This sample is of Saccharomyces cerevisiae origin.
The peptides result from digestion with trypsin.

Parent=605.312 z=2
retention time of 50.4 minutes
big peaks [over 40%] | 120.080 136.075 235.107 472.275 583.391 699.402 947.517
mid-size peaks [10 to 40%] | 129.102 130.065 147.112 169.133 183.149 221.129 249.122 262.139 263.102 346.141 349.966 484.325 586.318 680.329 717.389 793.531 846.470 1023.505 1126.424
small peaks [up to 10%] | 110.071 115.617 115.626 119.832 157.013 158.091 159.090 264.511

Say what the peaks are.
* 147.112 = y1
* 262.139 = y2
* 472.275 = y4
* 586.318 = y5
* 699.402 = y6
* 846.470 = y7
* 947.517 = y8
* 263.102 = b2
* 129.102 = y1-H2O
* 346.141 = b3-H2O
* 235.107 = a2
* 221.129 = int. FT-CO
* 249.122 = int. FT
* 120.080 = imm F

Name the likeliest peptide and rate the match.
DFTFLNPLDK [0.99]

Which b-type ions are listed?
b2.